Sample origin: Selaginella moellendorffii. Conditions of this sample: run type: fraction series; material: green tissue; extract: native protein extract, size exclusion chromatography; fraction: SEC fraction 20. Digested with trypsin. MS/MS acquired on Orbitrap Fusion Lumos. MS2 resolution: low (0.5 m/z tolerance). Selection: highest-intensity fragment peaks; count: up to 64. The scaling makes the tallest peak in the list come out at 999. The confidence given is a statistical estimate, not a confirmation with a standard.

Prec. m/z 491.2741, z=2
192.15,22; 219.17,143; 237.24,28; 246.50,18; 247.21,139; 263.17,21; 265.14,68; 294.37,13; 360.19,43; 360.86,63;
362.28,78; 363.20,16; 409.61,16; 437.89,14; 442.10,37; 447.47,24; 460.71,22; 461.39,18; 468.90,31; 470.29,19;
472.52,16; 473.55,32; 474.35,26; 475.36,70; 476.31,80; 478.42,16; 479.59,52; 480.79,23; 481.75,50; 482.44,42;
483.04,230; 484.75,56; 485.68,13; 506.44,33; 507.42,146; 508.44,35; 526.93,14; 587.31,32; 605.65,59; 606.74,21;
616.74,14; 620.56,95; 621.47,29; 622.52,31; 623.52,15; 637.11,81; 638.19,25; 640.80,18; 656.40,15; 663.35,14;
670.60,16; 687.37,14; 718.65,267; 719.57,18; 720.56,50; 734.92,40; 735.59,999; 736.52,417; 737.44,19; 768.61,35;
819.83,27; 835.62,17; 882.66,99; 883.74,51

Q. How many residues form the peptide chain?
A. 8 amino acid residues.

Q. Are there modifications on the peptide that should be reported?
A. No, nothing to report.

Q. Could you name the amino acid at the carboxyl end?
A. Lysine (K)

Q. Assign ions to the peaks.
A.
m/z 219.17: a2
m/z 247.21: b2
m/z 360.19: y3
m/z 362.28: b3
m/z 363.20: b3 iso1
m/z 475.36: b4
m/z 482.44: parent-H2O 2+
m/z 507.42: y4
m/z 508.44: y4 iso1
m/z 620.56: y5
m/z 621.47: y5 iso1
m/z 622.52: b5
m/z 623.52: b5 iso1
m/z 718.65: b6-H2O or y6-NH3
m/z 735.59: y6
m/z 882.66: y7
m/z 883.74: y7 iso1

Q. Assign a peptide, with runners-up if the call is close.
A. VFDLFNVK
Match confidence: almost certain
Other candidates: none found

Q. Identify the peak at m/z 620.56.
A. m/z 620.56 is labelled y5, which refers to the last 5 residues (LFNVK), charge 1+.

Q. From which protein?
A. Calcineurin B-like protein 02 (CBL02, C4P7X7), residues 90 to 97; it is shared, with other genes numbering 1.